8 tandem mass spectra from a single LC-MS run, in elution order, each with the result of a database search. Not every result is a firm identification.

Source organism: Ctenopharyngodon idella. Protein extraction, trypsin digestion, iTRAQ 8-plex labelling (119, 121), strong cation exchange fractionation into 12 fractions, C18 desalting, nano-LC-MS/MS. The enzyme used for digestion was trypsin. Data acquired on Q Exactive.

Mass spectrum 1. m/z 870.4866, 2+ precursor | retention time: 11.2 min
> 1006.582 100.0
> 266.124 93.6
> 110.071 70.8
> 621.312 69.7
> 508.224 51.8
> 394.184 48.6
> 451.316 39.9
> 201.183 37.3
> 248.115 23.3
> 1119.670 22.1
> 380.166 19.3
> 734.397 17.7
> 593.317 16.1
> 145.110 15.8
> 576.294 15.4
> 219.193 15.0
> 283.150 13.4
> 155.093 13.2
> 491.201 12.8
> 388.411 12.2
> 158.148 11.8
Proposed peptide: GAHQNIIPASTGAAK(+304.21) 90%
Peak labels: 451.316 [y1]; 1006.582 [y8]; 1119.670 [y9]; 266.124 [b3]; 394.184 [b4]; 508.224 [b5]; 621.312 [b6]; 734.397 [b7]; 248.115 [b3-H2O]; 491.201 [b5-NH3]; 593.317 [a6]; 380.166 [HQN internal]; 110.071 [imm. H]

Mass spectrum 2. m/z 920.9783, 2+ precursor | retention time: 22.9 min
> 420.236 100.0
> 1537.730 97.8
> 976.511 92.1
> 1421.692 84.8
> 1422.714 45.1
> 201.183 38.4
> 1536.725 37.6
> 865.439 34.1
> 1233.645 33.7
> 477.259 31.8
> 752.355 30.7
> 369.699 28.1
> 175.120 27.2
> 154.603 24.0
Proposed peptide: (+304.21)-DGMSGLP(+15.99)GPIGPP(+15.99)GPR 30%
Peak labels: 175.120 [y1]; 976.511 [y10]; 1233.645 [y13]; 420.236 [b1]; 477.259 [b2]; 752.355 [b5]; 865.439 [b6]

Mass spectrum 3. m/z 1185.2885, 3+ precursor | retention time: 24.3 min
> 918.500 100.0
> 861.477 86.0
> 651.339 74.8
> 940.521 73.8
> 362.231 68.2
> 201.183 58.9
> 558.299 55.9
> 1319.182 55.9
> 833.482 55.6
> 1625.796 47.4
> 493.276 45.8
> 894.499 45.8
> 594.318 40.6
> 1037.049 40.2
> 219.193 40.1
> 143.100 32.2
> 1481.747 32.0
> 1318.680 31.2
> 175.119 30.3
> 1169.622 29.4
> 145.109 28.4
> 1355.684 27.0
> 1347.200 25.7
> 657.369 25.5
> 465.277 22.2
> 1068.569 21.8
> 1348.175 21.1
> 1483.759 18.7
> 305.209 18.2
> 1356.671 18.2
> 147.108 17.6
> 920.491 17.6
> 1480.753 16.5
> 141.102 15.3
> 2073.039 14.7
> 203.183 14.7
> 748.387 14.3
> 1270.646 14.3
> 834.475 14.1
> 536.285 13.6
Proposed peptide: (+304.21)-GMTGPIGPP(+15.99)GPAGAP(+15.99)GDK(+304.21)GETGAP(+15.99)GLVGPTGAR 60%
Peak labels: 175.119 [y1]; 558.299 [y6]; 657.369 [y7]; 940.521 [y10]; 1068.569 [y12]; 1169.622 [y13]; 1355.684 [y15]; 894.499 [y16++]; 1037.049 [y19++]; 1318.680 [y26++]; 1347.200 [y27++]; 1480.753 [y30++]; 362.231 [b1]; 493.276 [b2]; 594.318 [b3]; 651.339 [b4]; 748.387 [b5]; 861.477 [b6]; 918.500 [b7]; 1481.747 [b14]; 465.277 [a2]; 833.482 [a6]; 305.209 [whole tag]; 1319.182 [y26++ isotope]

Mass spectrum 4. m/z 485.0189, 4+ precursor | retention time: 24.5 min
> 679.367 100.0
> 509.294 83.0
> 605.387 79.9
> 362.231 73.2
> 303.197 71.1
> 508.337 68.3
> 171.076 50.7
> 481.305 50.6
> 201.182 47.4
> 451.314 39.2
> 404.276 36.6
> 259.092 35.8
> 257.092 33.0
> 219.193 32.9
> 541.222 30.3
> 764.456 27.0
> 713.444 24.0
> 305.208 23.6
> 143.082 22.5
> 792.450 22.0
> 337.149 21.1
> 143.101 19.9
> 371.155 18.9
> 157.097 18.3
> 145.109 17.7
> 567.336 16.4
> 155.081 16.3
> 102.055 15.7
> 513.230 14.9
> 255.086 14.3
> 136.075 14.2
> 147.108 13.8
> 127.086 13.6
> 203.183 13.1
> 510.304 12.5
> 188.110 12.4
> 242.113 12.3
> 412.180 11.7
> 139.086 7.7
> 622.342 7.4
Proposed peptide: (+304.21)-GFP(+15.99)GLP(+15.99)GPSGEPGK(+304.21) 70%
Peak labels: 451.314 [y1]; 508.337 [y2]; 605.387 [y3]; 303.197 [y3++]; 362.231 [b1]; 509.294 [b2]; 622.342 [b3]; 679.367 [b4]; 792.450 [b5]; 481.305 [a2]; 764.456 [a5]; 127.086 [GP-CO internal]; 143.082 [P(+15.99)G-CO internal]; 155.081 [GP internal]; 171.076 [P(+15.99)G internal]; 242.113 [GPS internal]; 371.155 [PSGE internal]; 412.180 [P(+15.99)GPSG internal]; 541.222 [P(+15.99)GPSGE internal]; 102.055 [imm. E]; 305.208 [whole tag]

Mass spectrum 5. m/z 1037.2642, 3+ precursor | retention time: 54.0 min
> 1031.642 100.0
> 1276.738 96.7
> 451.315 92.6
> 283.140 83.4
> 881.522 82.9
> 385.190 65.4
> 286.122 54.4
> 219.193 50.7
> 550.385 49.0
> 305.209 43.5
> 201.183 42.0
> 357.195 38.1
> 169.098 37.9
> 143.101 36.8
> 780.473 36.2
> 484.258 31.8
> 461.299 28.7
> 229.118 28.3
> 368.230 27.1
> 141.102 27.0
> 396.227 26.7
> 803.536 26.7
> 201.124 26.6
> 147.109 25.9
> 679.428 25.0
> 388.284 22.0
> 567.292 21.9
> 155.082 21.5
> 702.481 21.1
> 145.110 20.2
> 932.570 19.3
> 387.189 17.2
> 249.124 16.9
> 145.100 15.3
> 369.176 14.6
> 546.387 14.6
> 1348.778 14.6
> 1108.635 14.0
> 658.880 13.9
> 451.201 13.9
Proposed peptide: VETGVLK(+304.21)PGMVVTFAPANITTEVK(+304.21) 90%
Peak labels: 451.315 [y1]; 550.385 [y2]; 679.428 [y3]; 780.473 [y4]; 881.522 [y5]; 1108.635 [y7]; 1276.738 [y9]; 229.118 [b2]; 387.189 [b4]; 1031.642 [b7]; 658.880 [b10++]; 369.176 [b4-H2O]; 201.124 [a2]; 141.102 [AP-CO internal]; 155.082 [PG internal]; 169.098 [AP internal]; 249.124 [TF internal]; 283.140 [PAN internal]; 286.122 [PGM internal]; 385.190 [PGMV internal]; 484.258 [PGMVV internal]; 546.387 [LK(+304.21) internal]; 702.481 [GVLK(+304.21) internal]

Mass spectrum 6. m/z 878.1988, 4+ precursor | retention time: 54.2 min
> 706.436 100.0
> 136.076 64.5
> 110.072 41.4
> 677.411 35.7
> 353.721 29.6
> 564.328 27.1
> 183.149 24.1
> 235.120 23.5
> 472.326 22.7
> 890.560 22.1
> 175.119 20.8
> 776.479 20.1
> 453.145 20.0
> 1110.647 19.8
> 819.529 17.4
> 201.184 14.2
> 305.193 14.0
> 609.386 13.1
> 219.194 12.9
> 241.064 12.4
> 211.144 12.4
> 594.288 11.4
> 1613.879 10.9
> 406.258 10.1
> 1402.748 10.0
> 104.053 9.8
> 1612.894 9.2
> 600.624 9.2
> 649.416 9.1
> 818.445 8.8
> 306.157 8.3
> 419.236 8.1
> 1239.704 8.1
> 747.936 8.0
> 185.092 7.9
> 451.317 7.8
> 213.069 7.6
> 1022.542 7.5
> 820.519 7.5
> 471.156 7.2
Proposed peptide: (+304.21)-TTGIVMDSGDGVTHTVPIYEGYALPHAILR plus a sodium ion in place of a proton (+21.982 Da), site not determined 90%
Peak labels: 175.119 [y1]; 472.326 [y4]; 609.386 [y5]; 305.193 [y5++]; 706.436 [y6]; 353.721 [y6++]; 819.529 [y7]; 890.560 [y8]; 1110.647 [y10]; 1239.704 [y11]; 1402.748 [y12]; 1612.894 [y14]; 406.258 [b1]; 564.328 [b3]; 677.411 [b4]; 776.479 [b5]; 1022.542 [b7]; 649.416 [a4]; 183.149 [PI-CO internal]; 211.144 [PI internal]; 235.120 [PH internal]; 306.157 [PHA internal]; 104.053 [imm. M]; 110.072 [imm. H]; 136.076 [imm. Y]

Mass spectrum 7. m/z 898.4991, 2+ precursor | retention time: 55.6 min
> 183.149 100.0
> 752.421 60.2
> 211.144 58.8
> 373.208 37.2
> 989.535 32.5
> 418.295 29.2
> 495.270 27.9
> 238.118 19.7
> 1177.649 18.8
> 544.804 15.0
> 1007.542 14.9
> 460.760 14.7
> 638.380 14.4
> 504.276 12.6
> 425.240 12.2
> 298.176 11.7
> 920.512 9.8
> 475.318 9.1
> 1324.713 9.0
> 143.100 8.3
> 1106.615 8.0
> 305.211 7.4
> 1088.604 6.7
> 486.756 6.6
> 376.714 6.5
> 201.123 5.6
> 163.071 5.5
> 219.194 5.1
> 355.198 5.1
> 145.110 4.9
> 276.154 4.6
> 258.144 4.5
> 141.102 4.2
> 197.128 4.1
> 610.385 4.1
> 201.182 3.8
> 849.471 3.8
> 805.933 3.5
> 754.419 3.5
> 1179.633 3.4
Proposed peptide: (+304.21)-IGYNPASVAFVPISG 99%
Peak labels: 163.071 [y2]; 276.154 [y3]; 373.208 [y4]; 418.295 [b1]; 475.318 [b2]; 638.380 [b3]; 752.421 [b4]; 849.471 [b5]; 920.512 [b6]; 1007.542 [b7]; 1106.615 [b8]; 1177.649 [b9]; 1324.713 [b10]; 258.144 [y3-H2O]; 355.198 [y4-H2O]; 989.535 [b7-H2O]; 1088.604 [b8-H2O]; 610.385 [a3]; 183.149 [PI-CO internal]; 197.128 [VP internal]; 201.123 [IS internal]; 211.144 [PI internal]; 298.176 [PIS internal]; 305.211 [whole tag]

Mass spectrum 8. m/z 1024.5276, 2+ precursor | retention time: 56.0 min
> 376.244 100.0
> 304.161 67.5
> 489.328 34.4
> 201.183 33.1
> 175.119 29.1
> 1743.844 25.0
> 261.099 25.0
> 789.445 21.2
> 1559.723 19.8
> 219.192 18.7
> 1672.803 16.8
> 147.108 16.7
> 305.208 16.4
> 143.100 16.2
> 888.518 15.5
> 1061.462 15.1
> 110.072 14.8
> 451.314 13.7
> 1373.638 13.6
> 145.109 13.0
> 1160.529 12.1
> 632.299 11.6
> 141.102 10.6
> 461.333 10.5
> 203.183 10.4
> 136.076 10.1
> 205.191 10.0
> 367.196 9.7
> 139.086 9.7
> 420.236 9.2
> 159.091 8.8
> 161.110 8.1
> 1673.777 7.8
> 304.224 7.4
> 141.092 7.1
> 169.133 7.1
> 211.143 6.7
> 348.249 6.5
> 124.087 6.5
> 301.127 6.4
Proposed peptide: (+304.21)-AIWNVVNWENVN(+0.98)ER 98%
Peak labels: 175.119 [y1]; 304.161 [y2]; 632.299 [y5]; 1061.462 [y8]; 1160.529 [y9]; 1373.638 [y11]; 1559.723 [y12]; 1672.803 [y13]; 376.244 [b1]; 489.328 [b2]; 789.445 [b4]; 888.518 [b5]; 348.249 [a1]; 461.333 [a2]; 301.127 [WN internal]; 159.091 [imm. W]